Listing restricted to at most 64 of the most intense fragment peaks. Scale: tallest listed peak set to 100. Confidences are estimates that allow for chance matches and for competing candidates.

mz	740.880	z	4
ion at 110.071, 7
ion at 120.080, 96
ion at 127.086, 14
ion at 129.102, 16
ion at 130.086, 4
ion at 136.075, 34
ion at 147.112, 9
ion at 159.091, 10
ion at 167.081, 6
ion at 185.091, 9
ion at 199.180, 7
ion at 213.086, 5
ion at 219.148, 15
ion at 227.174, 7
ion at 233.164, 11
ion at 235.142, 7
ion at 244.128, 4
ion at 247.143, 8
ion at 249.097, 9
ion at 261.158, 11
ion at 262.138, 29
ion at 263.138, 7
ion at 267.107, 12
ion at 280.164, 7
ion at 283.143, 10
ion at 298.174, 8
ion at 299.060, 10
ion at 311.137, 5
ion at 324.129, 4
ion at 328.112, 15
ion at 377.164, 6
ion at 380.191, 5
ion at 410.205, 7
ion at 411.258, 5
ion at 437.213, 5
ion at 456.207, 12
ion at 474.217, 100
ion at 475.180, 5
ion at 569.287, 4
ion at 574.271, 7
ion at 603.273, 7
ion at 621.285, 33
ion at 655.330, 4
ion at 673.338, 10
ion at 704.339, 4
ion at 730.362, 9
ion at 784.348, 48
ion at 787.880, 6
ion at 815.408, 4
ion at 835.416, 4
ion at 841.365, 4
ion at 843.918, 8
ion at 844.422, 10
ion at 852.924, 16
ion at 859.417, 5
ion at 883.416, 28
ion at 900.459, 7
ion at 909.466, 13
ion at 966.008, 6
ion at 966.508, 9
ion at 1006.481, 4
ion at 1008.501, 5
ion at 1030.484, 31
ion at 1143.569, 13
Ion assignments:
147.112  y1 +K
262.138  y2 +D
377.164  y3 +D
474.217  y4 +P
621.285  y5 +F
784.348  y6 +Y
883.416  y7 +V
1030.484  y8 +F
1143.569  y9 +L
267.107  b2 +EH
380.191  b3 +I
437.213  b4 +G
574.271  b5 +H
673.338  b6 +V
859.417  b7 +W
1006.481  b8 +F
704.339  b11(2+) +TK[Carbamidomethyl]D
852.924  b14(2+) +PSI
909.466  b15(2+) +I
966.008  b16(2+) +L
900.459  b22(3+)
129.102  y1-18
130.086  y1-17
244.128  y2-18
456.207  y4-18
603.273  y5-18
249.097  b2-18
655.330  b6-18
843.918  b14-18(2+)
167.081  internal-PS-18
185.091  internal-PS
199.180  internal-II-28
213.086  internal-DP
219.148  internal-FV-28
227.174  internal-II
233.164  internal-LF-28
235.142  internal-VY-28
247.143  internal-FV
261.158  internal-LF
263.138  internal-VY
280.164  internal-PSI-18
283.143  internal-YF-28
298.174  internal-PSI
311.137  internal-YF
328.112  internal-PDD
410.205  internal-FVY
411.258  internal-PSII
475.180  internal-FPDD
110.071  imm. H
120.080  imm. F
136.075  imm. Y
159.091  imm. W
844.422  b14-18(2+) M+1
966.508  b16(2+) M+1
Rank 1: EHIGHVWFTK[Carbamidomethyl]DPSIILFVYFPDDK
Chance of being right: 50%
Competing matches: EHIGHVWFTKD[Carbamidomethyl]PSIILFVYFPDDK [25%]
The doubt is over which residue is modified.
Neutral mass: 2959.491 Da

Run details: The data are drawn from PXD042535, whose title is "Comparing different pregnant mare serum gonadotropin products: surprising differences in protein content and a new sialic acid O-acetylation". The sample derives from Equus caballus. Recorded for this sample: material: pregnant mare serum gonadotropin product; product: company B. The peptides come from proteins digested with trypsin. The instrument used was Q Exactive.